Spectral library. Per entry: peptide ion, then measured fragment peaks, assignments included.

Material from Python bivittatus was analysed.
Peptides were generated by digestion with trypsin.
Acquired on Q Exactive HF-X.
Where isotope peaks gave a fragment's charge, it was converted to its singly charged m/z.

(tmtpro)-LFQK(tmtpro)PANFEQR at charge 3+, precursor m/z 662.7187
110.072 0.511
112.087 0.037 (R-17 immonium)
120.081 0.097 (F immonium)
136.076 0.090
158.092 0.039 (y1-17)
175.119 0.238 (y1)
230.170 0.212
232.177 0.051
233.180 0.081
283.141 0.036 (internal PAN)
286.151 0.042 (y2-17)
303.177 0.250 (y2)
305.214 0.197 (whole tag)
323.225 0.308
388.288 0.099
390.304 0.079 (a1)
418.299 0.230 (b1)
451.320 0.204
548.373 0.029
565.368 0.072 (b2)
582.322 0.052
693.424 0.067 (b3)
764.371 0.031 (y6)
786.470 0.030
844.396 0.033 (y7-17)
861.422 0.403 (y7)
861.480 0.031
965.591 0.037
969.605 0.064
1097.734 0.047 (a4)
1125.727 0.215 (b4)
1265.663 0.036
1293.724 0.034 (y8)
1324.785 0.045
1407.710 0.038
1407.861 0.044 (b7)
1410.720 0.030
1413.730 0.075
1421.782 0.076 (y9)
1568.850 0.143 (y10)
1593.827 0.030
1598.852 0.035
1646.839 0.075
1658.880 0.039
1663.871 0.068
1664.865 0.252
1669.887 0.036
1670.889 0.145
1673.896 0.081
1674.905 0.279
1677.905 0.144
1681.935 0.061
1683.969 0.059 (b9)
1703.899 0.067
1753.971 0.030
1756.978 0.076
1807.984 0.137
1812.999 0.085
1825.004 0.571
1830.020 1.000
1858.013 0.055
1922.062 0.034
1969.115 0.051
1986.141 0.944 (parent)
Probability: 0.99

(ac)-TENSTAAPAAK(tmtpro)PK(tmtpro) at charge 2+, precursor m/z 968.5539
144.065 0.029 (b1)
202.082 0.034 (internal NS)
226.082 0.051 (internal EN-18)
230.170 0.086
233.180 0.035
244.092 0.125 (internal EN)
255.097 0.144 (b2-18)
267.109 0.021
273.108 0.042 (b2)
285.119 0.026
305.214 0.115 (whole tag)
313.114 0.034
342.129 0.021
356.156 0.022
359.156 0.024 (a3)
369.140 0.056 (b3-18)
379.125 0.020
387.151 0.212 (b3)
388.288 0.142
396.151 0.021
428.177 0.019
438.162 0.020
446.188 0.028 (a4)
451.320 0.074 (y1)
456.173 0.127 (b4-18)
474.183 0.194 (b4)
504.347 0.036 (internal AK(tmtpro))
513.194 0.025
521.199 0.044
522.181 0.022
530.362 0.044 (y2-18)
539.210 0.265
540.193 0.037
547.370 0.022
548.373 0.825 (y2)
557.221 0.245 (b5-18)
575.231 0.028 (b5)
603.379 0.027
610.247 0.046
611.228 0.034
628.258 0.332 (b6-18)
644.441 0.037
646.268 0.038 (b6)
672.436 0.269 (internal PAAK(tmtpro))
717.305 0.030 (b7)
743.474 0.074
814.511 0.033
980.674 0.133 (y3)
990.639 0.022
1051.712 0.144 (y4)
1058.663 0.051
1063.680 0.134
1122.748 0.057 (y5)
1134.718 0.034
1219.802 1.000 (y6)
1290.839 0.244 (y7)
1361.875 0.094 (y8)
1388.733 0.073 (b11)
1462.923 0.047 (y9)
1549.955 0.033 (y10)
1774.961 0.052
1779.978 0.101
1918.079 0.020
1936.098 0.117 (parent)
Probability: 0.99

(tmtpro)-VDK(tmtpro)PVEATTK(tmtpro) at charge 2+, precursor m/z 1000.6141
230.170 0.088
232.177 0.016
233.180 0.033
305.214 0.059 (whole tag)
376.288 0.021 (a1)
388.288 0.040
404.283 0.058 (b1)
451.320 0.068 (y1)
519.310 0.120 (b2)
552.368 0.048 (y2)
653.415 0.042 (y3)
724.453 0.053 (y4)
853.495 0.036 (y5)
923.617 0.028 (a3)
951.612 0.120 (b3)
1049.616 0.123 (y7)
1119.740 0.011 (a5)
1120.653 0.014
1147.732 0.036 (b5)
1276.775 0.058 (b6)
1320.779 0.021
1325.796 0.048
1347.813 0.038 (b7)
1440.820 0.012
1448.860 0.019 (b8)
1481.918 0.173 (y8)
1549.908 0.018 (b9)
1596.945 0.052 (y9)
1614.934 0.012
1696.014 0.036
1768.047 0.020
1771.058 0.042
1821.066 0.017
1826.083 0.039
1839.082 0.169
1844.099 0.367
1871.089 0.014
1956.192 0.015
1982.210 0.056
2000.219 1.000 (parent)
Probability: 0.99

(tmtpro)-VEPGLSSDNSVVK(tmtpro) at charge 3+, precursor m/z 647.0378
110.072 0.062
119.049 0.023
136.076 0.295
141.102 0.029
155.081 0.041 (internal PG)
157.061 0.060 (internal SS-18)
159.113 0.030
169.133 0.080
175.071 0.045 (internal SS)
175.119 0.028
183.149 0.086
184.072 0.037 (internal NS-18)
195.113 0.029
202.082 0.078 (internal NS)
203.066 0.032 (internal SD)
230.077 0.036 (internal DN)
230.170 0.125
232.177 0.031
233.180 0.075
256.129 0.023
268.165 0.023 (internal PGL)
272.088 0.051 (internal SSD-18)
290.098 0.029 (internal SSD)
299.099 0.081 (internal SDN-18)
305.214 0.143 (whole tag)
317.109 0.050 (internal SDN)
323.225 0.157
337.187 0.050
355.198 0.034 (internal PGLS)
368.120 0.027
376.288 0.069 (a1)
386.131 0.072
388.289 0.058
404.141 0.048 (internal SSDN)
404.283 0.318 (b1)
440.178 0.024
451.320 0.737 (y1)
468.278 0.032
473.163 0.043
491.173 0.027
505.331 0.055 (a2)
533.326 0.739 (b2)
550.389 1.000 (y2)
557.257 0.045 (internal PGLSSD)
606.305 0.037
630.379 0.040 (b3)
649.457 0.158 (y3)
662.460 0.035
669.390 0.042 (b4-18)
687.400 0.562 (b4)
721.333 0.224
736.489 0.071 (y4)
740.320 0.024
772.490 0.138 (a5)
800.484 0.393 (b5)
869.505 0.080 (b6-18)
884.396 0.096
887.516 0.095 (b6)
956.537 0.029 (b7-18)
974.546 0.038 (b7)
1089.575 0.065 (b8)
1272.640 0.089 (b10-18)
1290.649 0.047 (b10)
2880.588 0.026
Probability: 0.99